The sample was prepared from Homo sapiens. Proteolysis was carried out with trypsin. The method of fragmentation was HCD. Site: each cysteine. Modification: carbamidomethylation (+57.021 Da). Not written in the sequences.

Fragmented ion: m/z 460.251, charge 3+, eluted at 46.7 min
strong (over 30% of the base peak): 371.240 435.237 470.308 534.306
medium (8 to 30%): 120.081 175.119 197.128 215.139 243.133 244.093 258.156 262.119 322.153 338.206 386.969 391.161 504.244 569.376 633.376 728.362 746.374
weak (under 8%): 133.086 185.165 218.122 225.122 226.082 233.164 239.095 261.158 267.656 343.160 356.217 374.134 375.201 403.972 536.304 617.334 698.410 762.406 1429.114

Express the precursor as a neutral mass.
First m/z − 1.00728, then × 3: 1377.731 Da.

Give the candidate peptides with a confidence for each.
ELLFNEVVIM[Oxidation]R, 99%

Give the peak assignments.
534.306 = y4, 470.308 = y4-64, 435.237 = y3, 371.240 = y3-64, 120.081 = Imm-F, 728.362 = b6-18, 338.206 = b3-18, 391.161 = FNE internal, 633.376 = y5, 215.139 = a2, 262.119 = FN internal, 569.376 = y5-64, 244.093 = NE internal, 746.374 = b6, 322.153 = y2, 243.133 = b2, 175.119 = y1, 504.244 = LFNE internal, 258.156 = y2-64, 233.164 = LF-28 internal, 225.122 = b2-18, 375.201 = LFN internal, 267.656 = y4^2+, 617.334 = b5, 343.160 = NEV internal, 356.217 = b3, 226.082 = NE-18 internal, 218.122 = y3^2+, 261.158 = LF internal

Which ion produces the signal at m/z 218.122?
The annotation at m/z 218.122 is y3^2+, which stands for the last 3 residues (IMR), charge 2+.

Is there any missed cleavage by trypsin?
Missed cleavages: none.

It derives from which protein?
Serine/threonine-protein kinase PAK 4 (PAK4, O96013), residues 361 to 371; the same sequence is also encoded elsewhere (other genes: 2).

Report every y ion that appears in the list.
y1, y2, y3, y4 and y5.